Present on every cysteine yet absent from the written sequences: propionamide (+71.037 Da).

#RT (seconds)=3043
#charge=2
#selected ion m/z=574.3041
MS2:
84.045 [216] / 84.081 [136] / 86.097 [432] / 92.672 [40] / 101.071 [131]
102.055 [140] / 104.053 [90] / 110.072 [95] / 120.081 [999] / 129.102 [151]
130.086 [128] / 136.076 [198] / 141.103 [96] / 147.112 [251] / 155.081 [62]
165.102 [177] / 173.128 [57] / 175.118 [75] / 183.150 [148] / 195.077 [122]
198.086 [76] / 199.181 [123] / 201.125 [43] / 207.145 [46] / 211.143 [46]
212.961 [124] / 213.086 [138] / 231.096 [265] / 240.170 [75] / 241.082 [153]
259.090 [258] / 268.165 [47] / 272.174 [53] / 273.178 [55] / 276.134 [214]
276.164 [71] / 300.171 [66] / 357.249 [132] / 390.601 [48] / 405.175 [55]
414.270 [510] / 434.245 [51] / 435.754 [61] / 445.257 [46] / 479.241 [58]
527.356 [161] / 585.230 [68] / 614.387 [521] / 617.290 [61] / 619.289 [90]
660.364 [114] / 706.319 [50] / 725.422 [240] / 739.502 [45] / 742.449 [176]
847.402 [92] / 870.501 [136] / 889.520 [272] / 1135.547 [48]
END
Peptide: EEFQSLGPIK (99%)
Modifications: none; Theoretical neutral mass: 1146.5921 Da; Error: +1.4 ppm; Intensity explained: 69%; Backbone bonds with an ion: 7 of 9; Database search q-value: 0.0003; Source protein: Solute carrier family 13 (Sodium-dependent dicarboxylate transporter), member 3 (SLC13A3, A1A4I3); Organism: Bos taurus; Residues the ladder does not order: P8-I9
Fragment matches: imm F at 120.08, y6 at 614.39, y4 at 414.27, imm L/I at 86.10, y8 at 889.52, a2 at 231.10, b2 at 259.09, y1 at 147.11, y7-NH3 at 725.42, imm E-H2O at 84.05, int. FQ at 276.13, y7 at 742.45, y5 at 527.36, b2-H2O at 241.08, y1-H2O at 129.10, int. PI-CO at 183.15, a1 at 102.06, imm K-NH3 at 84.08, y3 at 357.25, imm Q at 101.07, y1-NH3 at 130.09, int. GP at 155.08, int. SL-CO at 173.13, int. EFQ at 405.18, int. LGP at 268.17, y8²⁺ at 445.26, int. PI at 211.14, int. SL at 201.13

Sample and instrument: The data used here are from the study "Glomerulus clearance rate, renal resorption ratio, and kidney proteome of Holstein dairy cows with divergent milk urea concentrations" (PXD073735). The analysed material came from Bos taurus. Sample conditions: strain: German Holstein; material: kidney cortex and medulla; medium: total mixed ration, 15% crude protein. The protease used was trypsin. The experiment used Q Exactive HF as its mass spectrometer.